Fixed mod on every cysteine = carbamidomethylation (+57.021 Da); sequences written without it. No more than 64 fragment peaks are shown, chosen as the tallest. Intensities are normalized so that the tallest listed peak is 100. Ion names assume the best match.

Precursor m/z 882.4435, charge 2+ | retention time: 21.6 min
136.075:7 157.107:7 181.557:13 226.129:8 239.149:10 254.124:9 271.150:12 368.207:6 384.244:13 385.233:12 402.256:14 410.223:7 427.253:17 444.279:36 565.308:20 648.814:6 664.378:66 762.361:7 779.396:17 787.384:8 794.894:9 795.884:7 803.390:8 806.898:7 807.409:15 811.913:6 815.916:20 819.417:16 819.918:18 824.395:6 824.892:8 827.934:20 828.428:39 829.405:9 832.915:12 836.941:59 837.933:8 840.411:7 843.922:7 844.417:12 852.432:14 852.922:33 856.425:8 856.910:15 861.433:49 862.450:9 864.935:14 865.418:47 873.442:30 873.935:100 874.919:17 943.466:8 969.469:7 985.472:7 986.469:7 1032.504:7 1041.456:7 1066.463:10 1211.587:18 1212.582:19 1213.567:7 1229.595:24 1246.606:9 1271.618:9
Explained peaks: 136.075 = immonium Y, 254.124 = b2-NH3+, 271.150 = b2+, 410.223 = b3-NH3+, 427.253 = b3+, 565.308 = y4+, 664.378 = y5+, 779.396 = y6+, 795.884 = y12-NH3++, 873.442 = precursor-H2O++, 873.935 = precursor-NH3++, 985.472 = b7+, 986.469 = b7+ M+1, 1032.504 = y8-NH3+
Putative peptide: RNRCQNRDVRQYV 90%
PTMs: only the fixed ones
Formula: C70H118N30O22S
Monoisotopic mass: 1762.8758 Da
Mass error: -1.9 ppm
Matched intensity: 29%
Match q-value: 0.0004
Source protein: Lysozyme C (LYZ, P61626)
Species: Homo sapiens
Order not shown by the fragments: R1-N2, C4-R7, R10-V13

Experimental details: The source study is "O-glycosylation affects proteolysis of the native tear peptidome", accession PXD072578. The material is from Homo sapiens. Endogenous (native) tear fluid peptides were profiled to characterise circulating O-glycopeptides and how O-glycan proximity affects proteolytic cleavage. Tear fluid from two individual donors and one pooled sample was analysed label-free without enzymatic digestion. Sample details: material: tear fluid; extract: endogenous peptides (10 kDa filtrate). Prep note: protease digestion skipped. The instrument was Orbitrap Eclipse, and the fragmentation method was HCD.